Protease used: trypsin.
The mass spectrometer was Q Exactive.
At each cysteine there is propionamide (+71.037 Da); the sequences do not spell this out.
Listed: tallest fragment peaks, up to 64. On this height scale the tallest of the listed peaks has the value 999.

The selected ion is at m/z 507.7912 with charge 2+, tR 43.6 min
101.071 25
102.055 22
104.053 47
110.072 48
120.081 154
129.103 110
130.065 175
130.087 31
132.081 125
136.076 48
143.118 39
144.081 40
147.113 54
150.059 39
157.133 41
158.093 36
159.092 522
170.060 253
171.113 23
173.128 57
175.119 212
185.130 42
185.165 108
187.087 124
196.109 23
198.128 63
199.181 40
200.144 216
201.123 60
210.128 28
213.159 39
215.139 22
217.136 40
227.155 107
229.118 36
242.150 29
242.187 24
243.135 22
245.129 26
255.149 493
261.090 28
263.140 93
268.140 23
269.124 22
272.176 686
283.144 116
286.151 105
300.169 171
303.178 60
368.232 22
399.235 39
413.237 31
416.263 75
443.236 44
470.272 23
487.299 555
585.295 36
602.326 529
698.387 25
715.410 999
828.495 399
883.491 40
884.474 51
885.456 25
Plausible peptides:
1) WLIDALQR (99%)
Molecular formula: C47H75N13O12 | Calculated mass: 1013.5658 Da
Labelled peaks: 715.410 y6; 272.176 a2; 487.299 y4; 602.326 y5; 159.092 immonium W; 828.495 y7; 175.119 y1; 300.169 b2; 286.151 y2-NH3; 416.263 y3; 303.178 y2; 201.123 ID-CO internal; 185.130 AL internal; 157.133 AL-CO internal; 399.235 y3-NH3; 229.118 ID internal; 585.295 y5-NH3; 158.093 y1-NH3; 413.237 LIDA internal; 242.150 LQ internal; 101.071 immonium Q; 698.387 y6-NH3; 470.272 y4-NH3